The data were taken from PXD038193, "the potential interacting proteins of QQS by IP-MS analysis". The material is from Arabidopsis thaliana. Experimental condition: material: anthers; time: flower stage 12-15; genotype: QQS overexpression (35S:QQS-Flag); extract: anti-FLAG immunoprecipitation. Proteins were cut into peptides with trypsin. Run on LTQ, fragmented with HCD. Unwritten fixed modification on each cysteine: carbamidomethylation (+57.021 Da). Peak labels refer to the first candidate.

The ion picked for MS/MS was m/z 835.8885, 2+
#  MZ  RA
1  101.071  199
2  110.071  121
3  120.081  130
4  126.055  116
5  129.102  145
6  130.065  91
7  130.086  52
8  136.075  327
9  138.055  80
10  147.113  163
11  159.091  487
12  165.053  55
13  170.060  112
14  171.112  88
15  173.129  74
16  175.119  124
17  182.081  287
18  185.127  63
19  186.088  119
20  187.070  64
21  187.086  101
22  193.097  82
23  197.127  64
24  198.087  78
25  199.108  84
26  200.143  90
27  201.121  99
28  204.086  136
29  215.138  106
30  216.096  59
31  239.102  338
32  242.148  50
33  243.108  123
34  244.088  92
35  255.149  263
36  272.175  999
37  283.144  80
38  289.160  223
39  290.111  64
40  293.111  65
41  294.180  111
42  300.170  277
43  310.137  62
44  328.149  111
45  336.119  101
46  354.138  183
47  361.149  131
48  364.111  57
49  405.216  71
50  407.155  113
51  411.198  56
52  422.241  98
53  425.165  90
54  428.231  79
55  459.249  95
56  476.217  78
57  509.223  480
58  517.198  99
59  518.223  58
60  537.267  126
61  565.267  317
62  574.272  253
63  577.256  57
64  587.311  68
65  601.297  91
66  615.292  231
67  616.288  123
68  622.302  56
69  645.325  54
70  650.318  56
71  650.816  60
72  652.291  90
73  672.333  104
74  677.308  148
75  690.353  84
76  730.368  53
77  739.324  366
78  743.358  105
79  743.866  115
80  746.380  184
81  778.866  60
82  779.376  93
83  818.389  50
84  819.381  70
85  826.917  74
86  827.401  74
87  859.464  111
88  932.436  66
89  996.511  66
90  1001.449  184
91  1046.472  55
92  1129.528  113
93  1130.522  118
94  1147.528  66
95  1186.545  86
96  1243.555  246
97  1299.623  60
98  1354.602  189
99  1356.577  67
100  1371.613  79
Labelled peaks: 147.113: y(1) | 294.180: y(2) | 422.241: y(3) | 537.267: y(4) | 652.291: y(5) | 739.324: y(6) | 1001.449: y(8) | 1129.528: y(9) | 565.267: y(9)++ | 1186.545: y(10) | 1243.555: y(11) | 1371.613: y(12) | 300.170: b(2) | 428.231: b(3) | 129.102: y(1)-H2O | 130.086: y(1)-NH3 | 405.216: y(3)-NH3 | 1354.602: y(12)-NH3 | 677.308: y(12)-H2O++ | 411.198: b(3)-NH3 | 272.175: a(2) | 243.108: int QGG | 101.071: Q immonium | 120.081: F immonium | 136.075: Y immonium | 159.091: W immonium | 1130.522: y(9) 13C
Top hit: WIQGGQYVSDDQFK (confidence 0.90)
Formula: C76H107N19O24; Mass error: -6.7 ppm; Intensity explained: 41%; Bond coverage: 11 of 13; Measured neutral mass: 1669.762 Da; Order taken from the database: W1-I2, Y7-V8